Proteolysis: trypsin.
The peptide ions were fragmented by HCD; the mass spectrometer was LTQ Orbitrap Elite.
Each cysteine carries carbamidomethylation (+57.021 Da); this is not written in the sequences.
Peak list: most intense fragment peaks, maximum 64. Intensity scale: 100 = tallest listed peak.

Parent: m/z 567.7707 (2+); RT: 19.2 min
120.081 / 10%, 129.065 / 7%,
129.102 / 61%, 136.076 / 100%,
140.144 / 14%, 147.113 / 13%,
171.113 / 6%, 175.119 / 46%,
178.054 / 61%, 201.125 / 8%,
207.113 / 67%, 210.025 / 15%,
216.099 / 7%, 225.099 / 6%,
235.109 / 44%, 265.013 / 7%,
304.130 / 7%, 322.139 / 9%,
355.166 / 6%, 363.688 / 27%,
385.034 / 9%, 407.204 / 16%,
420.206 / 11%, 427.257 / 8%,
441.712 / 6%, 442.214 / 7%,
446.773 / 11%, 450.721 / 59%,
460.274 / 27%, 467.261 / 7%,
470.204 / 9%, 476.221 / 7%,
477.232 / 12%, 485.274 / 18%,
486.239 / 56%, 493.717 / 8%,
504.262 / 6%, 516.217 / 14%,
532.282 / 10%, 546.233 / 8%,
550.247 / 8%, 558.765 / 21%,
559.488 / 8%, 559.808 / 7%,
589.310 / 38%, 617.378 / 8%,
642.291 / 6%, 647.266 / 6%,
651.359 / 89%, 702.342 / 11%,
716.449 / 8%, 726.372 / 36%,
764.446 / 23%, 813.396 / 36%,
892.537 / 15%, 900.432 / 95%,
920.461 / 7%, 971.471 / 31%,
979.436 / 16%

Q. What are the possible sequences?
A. YASSHEWVR
Assignment confidence: 99%

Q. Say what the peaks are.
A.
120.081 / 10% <none>, 129.065 / 7% <none>,
129.102 / 61% <none>, 136.076 / 100% <immonium Y>,
140.144 / 14% <none>, 147.113 / 13% <none>,
171.113 / 6% <none>, 175.119 / 46% <y1>,
178.054 / 61% <none>, 201.125 / 8% <none>,
207.113 / 67% <a2>, 210.025 / 15% <none>,
216.099 / 7% <none>, 225.099 / 6% <int(SH)>,
235.109 / 44% <b2>, 265.013 / 7% <none>,
304.130 / 7% <b3-H2O>, 322.139 / 9% <b3>,
355.166 / 6% <none>, 363.688 / 27% <y5++>,
385.034 / 9% <none>, 407.204 / 16% <y6++>,
420.206 / 11% <none>, 427.257 / 8% <none>,
441.712 / 6% <y7-H2O++>, 442.214 / 7% <y7-NH3++>,
446.773 / 11% <none>, 450.721 / 59% <y7++>,
460.274 / 27% <y3>, 467.261 / 7% <none>,
470.204 / 9% <none>, 476.221 / 7% <none>,
477.232 / 12% <y8-H2O++>, 485.274 / 18% <none>,
486.239 / 56% <y8++>, 493.717 / 8% <none>,
504.262 / 6% <none>, 516.217 / 14% <none>,
532.282 / 10% <none>, 546.233 / 8% <b5>,
550.247 / 8% <none>, 558.765 / 21% <parent-H2O++>,
559.488 / 8% <none>, 559.808 / 7% <none>,
589.310 / 38% <y4>, 617.378 / 8% <none>,
642.291 / 6% <none>, 647.266 / 6% <none>,
651.359 / 89% <none>, 702.342 / 11% <none>,
716.449 / 8% <none>, 726.372 / 36% <y5>,
764.446 / 23% <none>, 813.396 / 36% <y6>,
892.537 / 15% <none>, 900.432 / 95% <y7>,
920.461 / 7% <none>, 971.471 / 31% <y8>,
979.436 / 16% <none>

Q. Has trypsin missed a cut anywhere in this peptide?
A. None were missed.

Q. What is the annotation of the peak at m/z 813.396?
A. That peak, m/z 813.396, is y6: the last 6 residues (SHEWVR), charge 1+.

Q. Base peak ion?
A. m/z 136.076 is labelled immonium Y, which refers to the immonium ion of tyrosine.

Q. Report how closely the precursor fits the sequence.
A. Calculated m/z: 567.7700; error: +1.3 ppm.